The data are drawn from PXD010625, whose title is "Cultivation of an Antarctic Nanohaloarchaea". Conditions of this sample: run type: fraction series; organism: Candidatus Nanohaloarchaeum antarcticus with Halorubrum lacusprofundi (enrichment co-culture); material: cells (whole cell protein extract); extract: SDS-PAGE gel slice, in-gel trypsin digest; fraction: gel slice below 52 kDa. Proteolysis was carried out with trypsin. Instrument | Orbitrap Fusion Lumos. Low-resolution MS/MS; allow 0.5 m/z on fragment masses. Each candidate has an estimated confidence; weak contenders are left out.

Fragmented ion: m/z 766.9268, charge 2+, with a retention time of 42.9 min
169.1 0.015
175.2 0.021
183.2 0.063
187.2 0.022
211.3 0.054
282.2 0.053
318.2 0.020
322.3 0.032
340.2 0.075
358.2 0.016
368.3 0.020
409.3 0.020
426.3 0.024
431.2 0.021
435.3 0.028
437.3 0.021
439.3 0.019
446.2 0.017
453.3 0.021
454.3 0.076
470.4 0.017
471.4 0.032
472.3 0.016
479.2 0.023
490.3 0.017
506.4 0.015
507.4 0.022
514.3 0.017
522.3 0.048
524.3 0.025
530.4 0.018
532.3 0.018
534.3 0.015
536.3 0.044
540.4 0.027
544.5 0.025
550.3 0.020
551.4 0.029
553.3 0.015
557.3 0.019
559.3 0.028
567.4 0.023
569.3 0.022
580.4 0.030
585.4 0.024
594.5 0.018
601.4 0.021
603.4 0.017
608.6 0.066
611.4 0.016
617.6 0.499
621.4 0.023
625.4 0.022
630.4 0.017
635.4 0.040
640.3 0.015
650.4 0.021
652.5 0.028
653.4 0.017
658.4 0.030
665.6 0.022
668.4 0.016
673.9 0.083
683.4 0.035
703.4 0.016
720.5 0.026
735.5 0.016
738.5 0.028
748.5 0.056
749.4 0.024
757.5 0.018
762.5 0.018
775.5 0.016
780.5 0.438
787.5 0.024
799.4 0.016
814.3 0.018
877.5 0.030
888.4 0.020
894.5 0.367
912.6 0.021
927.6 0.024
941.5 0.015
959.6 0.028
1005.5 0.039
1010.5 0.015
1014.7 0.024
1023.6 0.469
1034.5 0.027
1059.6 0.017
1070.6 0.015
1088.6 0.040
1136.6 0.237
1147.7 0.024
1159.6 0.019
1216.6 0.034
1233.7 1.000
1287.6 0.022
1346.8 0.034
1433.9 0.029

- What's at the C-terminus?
  Residue: arginine (R).

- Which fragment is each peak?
  175.2 y1, 322.3 y2, 435.3 y3, 536.3 y4, 683.4 y5, 780.5 y6, 894.5 y7, 1023.6 y8, 1136.6 y9, 1233.7 y10, 617.6 y10 2+, 1346.8 y11, 673.9 y11 2+, 1433.9 y12, 187.2 b2, 877.5 y7-NH3, 1005.5 y8-H2O, 1216.6 y10-NH3, 282.2 b3-H2O, 621.4 b6-H2O

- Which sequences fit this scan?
  VSLPLENPFTIFR
Certainty: confident, 99%
Not ruled out: -

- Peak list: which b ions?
  b2.

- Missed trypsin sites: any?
  None were missed.